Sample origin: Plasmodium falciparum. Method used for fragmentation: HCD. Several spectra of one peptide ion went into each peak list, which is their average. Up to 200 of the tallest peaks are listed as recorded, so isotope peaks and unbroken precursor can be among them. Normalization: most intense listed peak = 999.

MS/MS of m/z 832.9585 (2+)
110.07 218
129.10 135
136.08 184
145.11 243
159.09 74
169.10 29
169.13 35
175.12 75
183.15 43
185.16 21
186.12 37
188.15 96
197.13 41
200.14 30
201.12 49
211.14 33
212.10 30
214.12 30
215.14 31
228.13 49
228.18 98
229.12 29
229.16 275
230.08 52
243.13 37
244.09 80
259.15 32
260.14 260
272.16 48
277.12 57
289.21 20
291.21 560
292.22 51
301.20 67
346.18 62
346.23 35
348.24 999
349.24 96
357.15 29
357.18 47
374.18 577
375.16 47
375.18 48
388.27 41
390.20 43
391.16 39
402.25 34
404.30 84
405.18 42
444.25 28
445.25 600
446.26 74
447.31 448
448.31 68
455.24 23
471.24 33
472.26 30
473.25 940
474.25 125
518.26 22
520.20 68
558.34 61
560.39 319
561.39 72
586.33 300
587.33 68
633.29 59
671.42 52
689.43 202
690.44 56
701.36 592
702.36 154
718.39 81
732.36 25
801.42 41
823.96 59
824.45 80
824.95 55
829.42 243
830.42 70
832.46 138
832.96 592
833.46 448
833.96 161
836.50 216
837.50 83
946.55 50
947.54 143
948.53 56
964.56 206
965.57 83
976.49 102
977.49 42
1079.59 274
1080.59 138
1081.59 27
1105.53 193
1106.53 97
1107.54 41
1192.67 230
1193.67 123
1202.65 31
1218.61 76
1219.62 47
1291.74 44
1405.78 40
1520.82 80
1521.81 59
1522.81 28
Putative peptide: [iTRAQ4plex]-DNVLDQFELVGK[iTRAQ4plex]
Assignment confidence: almost certain, 99%
Modified residues: an iTRAQ 4-plex tag on the N-terminus and an iTRAQ 4-plex tag on K12
Monoisotopic mass: 1663.9025 Da
Assignments: 291.21 y1, 348.24 y2, 447.31 y3, 560.39 y4, 689.43 y5, 836.50 y6, 964.56 y7, 1079.59 y8, 1192.67 y9, 1291.74 y10, 1405.78 y11, 260.14 b1, 374.18 b2, 473.25 b3, 586.33 b4, 701.36 b5, 829.42 b6, 976.49 b7, 1105.53 b8, 1218.61 b9, 671.42 y5-H2O, 946.55 y7-H2O, 947.54 y7-NH3, 357.15 b2-NH3, 455.24 b3-H2O, 346.18 a2, 445.25 a3, 558.34 a4, 801.42 a6, 823.96 prec-H2O^2, 824.45 prec-NH3^2, 832.96 prec^2, 186.12 int. NV-CO, 201.12 int. LD-CO, 214.12 int. NV, 215.14 int. EL-CO, 229.12 int. LD, 243.13 int. EL, 244.09 int. DQ, 277.12 int. FE, 357.18 int. LDQ, 390.20 int. FEL, 391.16 int. DQF, 405.18 int. QFE, 518.26 int. QFEL, 520.20 int. DQFE, 145.11 whole tag, 292.22 y1+i, 349.24 y2+i, 375.18 b2+i, 446.26 a3+i, 448.31 y3+i, 474.25 b3+i, 561.39 y4+i, 587.33 b4+i, 690.44 y5+i, 702.36 b5+i, 824.95 prec-NH3^2+i, 830.42 b6+i, 833.46 prec^2+i, 833.96 prec^2+2i, 837.50 y6+i, 948.53 y7-NH3+i, 965.57 y7+i, 977.49 b7+i, 1080.59 y8+i, 1081.59 y8+2i, 1106.53 b8+i, 1107.54 b8+2i, 1193.67 y9+i, 1219.62 b9+i